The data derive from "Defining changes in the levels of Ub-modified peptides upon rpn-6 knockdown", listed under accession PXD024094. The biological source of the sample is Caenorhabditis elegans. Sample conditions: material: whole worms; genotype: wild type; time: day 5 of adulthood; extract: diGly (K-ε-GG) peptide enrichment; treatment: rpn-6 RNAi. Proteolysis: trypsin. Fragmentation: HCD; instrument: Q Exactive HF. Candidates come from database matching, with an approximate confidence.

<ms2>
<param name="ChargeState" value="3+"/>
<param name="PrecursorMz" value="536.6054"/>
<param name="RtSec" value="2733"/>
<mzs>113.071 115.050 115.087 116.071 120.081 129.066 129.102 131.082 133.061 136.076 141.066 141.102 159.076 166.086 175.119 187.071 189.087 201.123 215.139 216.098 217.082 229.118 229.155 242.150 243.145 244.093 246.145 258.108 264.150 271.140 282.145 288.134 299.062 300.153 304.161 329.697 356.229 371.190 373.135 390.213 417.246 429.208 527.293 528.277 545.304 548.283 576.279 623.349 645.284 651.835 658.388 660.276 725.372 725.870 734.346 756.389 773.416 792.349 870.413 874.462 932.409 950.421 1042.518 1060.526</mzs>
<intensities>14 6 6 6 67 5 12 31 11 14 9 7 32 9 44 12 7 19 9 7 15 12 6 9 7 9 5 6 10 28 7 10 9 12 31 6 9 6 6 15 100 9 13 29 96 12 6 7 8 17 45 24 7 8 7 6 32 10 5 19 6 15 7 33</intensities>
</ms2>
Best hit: GTFK(+114.04)GETDLQLER
ID confidence: 0.99
Modifications: a diglycine remnant of ubiquitin on K4
Chemical formula: C68H110N20O25
Calculated monoisotopic mass: 1606.7951 Da
Error: -0.5 ppm
Intensity explained: 75%
Organism: Caenorhabditis elegans
Cleavage: one end was not made by the enzyme
Residues whose order the peaks leave open: G1-T2, G5-E6
Fragment ions:
* 120.08 = imm. F
* 131.08 = a2
* 141.07 = b2-H2O
* 159.08 = b2
* 175.12 = y1
* 187.07 = int(GE)
* 189.09 = int(TD-CO)
* 201.12 = int(DL-CO)
* 217.08 = int(TD)
* 229.12 = int(DL)
* 242.15 = int(LQ)
* 264.15 = y4-H2O(2+)
* 288.13 = b3-H2O
* 304.16 = y2
* 329.70 = y5(2+)
* 371.19 = int(QLE)
* 390.21 = int(FK(+114.04))
* 417.25 = y3
* 429.21 = int(K(+114.04)GE)
* 527.29 = y4-H2O
* 528.28 = y4-NH3
* 545.30 = y4
* 548.28 = b4
* 576.28 = int(FK(+114.04)GE)
* 651.84 = y10(2+)
* 658.39 = y5
* 725.37 = y11(2+)
* 725.87 = y11(2+) 13C
* 734.35 = b6
* 756.39 = y6-NH3
* 773.42 = y6
* 874.46 = y7
* 932.41 = b8-H2O
* 950.42 = b8
* 1042.52 = y9-H2O
* 1060.53 = y9